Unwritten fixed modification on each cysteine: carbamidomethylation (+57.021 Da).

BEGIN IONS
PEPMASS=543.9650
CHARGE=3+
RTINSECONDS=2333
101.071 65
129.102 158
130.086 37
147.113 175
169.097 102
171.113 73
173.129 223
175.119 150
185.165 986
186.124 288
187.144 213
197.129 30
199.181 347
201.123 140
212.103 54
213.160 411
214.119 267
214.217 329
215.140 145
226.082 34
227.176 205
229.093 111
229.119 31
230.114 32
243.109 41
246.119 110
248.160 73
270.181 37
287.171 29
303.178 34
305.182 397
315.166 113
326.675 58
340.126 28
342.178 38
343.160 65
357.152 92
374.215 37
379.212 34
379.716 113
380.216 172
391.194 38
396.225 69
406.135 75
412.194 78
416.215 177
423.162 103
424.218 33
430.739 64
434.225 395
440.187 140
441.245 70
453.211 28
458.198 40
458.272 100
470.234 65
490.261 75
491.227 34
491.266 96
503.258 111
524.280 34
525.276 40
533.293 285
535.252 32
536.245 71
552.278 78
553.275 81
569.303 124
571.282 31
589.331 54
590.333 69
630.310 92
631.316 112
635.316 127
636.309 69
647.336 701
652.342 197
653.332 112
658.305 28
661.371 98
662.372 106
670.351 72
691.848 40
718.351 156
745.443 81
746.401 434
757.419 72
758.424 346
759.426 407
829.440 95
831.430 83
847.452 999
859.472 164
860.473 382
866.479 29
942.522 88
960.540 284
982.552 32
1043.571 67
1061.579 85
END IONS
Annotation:
| m/z | ion |
|---|---|
| 101.071 | Imm-Q |
| 129.102 | y1-H2O |
| 130.086 | y1-NH3 |
| 147.113 | y1 |
| 171.113 | int. LG |
| 173.129 | int. TV-CO |
| 185.165 | a2 |
| 186.124 | int. VN-CO |
| 187.144 | int. TL-CO |
| 197.129 | int. TL-H2O |
| 201.123 | int. TV |
| 212.103 | int. QT-H2O |
| 213.160 | b2 |
| 214.119 | int. VN |
| 215.140 | int. TL |
| 229.093 | int. GGN |
| 229.119 | int. VE |
| 230.114 | int. QT |
| 243.109 | int. NQ |
| 248.160 | y2 |
| 270.181 | b3 |
| 287.171 | y3-H2O |
| 305.182 | y3 |
| 315.166 | y6-H2O++ |
| 342.178 | int. LGGN |
| 343.160 | int. NVE |
| 357.152 | int. GGNQ |
| 416.215 | y4-H2O |
| 424.218 | b5-NH3 |
| 434.225 | y4 |
| 441.245 | b5 |
| 533.293 | y5 |
| 552.278 | b6-NH3 |
| 569.303 | b6 |
| 630.310 | y6-NH3 |
| 647.336 | y6 |
| 652.342 | y12++ |
| 653.332 | b7-NH3 |
| 670.351 | b7 |
| 746.401 | y7 |
| 829.440 | y8-H2O |
| 847.452 | y8 |
| 866.479 | b9-H2O |
| 942.522 | y9-H2O |
| 960.540 | y9 |
| 1043.571 | y10-H2O |
| 1061.579 | y10 |
Proposed peptide: VLGGNQTLTVNVEGTK
Est. probability: 99%
Other possibilities: none
Modifications: none
Error: -0.1 ppm
Measured neutral mass: 1628.873 Da
Probable co-eluting peptide: LITPAVVSER, 2+, precursor 542.82. Ions: y1 175.119, b2 227.176, y3 391.194, y4 490.261, y5 589.331, y7 757.419

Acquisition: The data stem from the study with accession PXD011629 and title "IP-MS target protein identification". Experimental condition: material: SDS-PAGE gel band of immunoprecipitate; treatment: immunoprecipitation with monoclonal antibody; extract: antibody pull-down, in-gel digest. Digested with trypsin. Fragmentation type: HCD.